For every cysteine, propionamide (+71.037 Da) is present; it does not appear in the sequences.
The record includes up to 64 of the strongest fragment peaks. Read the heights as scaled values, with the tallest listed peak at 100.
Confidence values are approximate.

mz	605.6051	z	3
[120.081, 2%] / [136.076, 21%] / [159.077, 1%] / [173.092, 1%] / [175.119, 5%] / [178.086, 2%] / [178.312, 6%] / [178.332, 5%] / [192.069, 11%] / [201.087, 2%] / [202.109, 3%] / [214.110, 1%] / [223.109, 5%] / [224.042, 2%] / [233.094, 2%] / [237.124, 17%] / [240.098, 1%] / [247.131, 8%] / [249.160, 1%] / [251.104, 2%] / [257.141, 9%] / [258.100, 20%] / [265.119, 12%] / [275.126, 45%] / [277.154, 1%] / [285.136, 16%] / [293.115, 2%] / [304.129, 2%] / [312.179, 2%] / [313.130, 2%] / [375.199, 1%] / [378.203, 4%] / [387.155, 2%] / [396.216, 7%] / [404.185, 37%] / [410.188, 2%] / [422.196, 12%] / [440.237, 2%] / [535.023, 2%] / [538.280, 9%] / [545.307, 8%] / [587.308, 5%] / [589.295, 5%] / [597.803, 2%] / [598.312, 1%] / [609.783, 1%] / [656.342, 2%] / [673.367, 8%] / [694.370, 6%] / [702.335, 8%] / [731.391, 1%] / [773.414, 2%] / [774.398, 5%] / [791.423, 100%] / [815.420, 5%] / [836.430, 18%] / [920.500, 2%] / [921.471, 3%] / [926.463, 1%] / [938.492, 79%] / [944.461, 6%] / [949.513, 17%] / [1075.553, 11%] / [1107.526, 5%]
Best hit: YSAEEQYEIDFQHR
Conf.: fairly confident, 90%
Mods: none; Formula: C80H111N21O28; Precursor mass error: +1.5 ppm; Matched intensity: 13%; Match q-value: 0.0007; Order taken from the database: Y1-S2, A3-Q6
Ion assignments:
ion	m/z
immonium F	120.081
immonium Y	136.076
y1	175.119
a2	223.109
b2-H2O	233.094
b2	251.104
b3-H2O	304.129
y2	312.179
y3	440.237
y4	587.308
y9-NH3(2+)	609.783
y5	702.335
y6	815.420
y7	944.461
y8	1107.526

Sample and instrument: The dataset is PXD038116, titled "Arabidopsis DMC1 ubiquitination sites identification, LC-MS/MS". In vitro ubiquitinated recombinant DMC1 reduced with DTT, alkylated with acrylamide, FASP trypsin digestion; nanoLC (EASY-nLC 1200, C18) on Orbitrap Fusion Lumos, data-dependent HCD MS/MS. Sample conditions: organism: Arabidopsis thaliana; material: recombinant DMC1 protein purified from Escherichia coli; treatment: in vitro ubiquitination assay. Proteolytic enzyme: trypsin. The spectra were recorded on Orbitrap Fusion Lumos.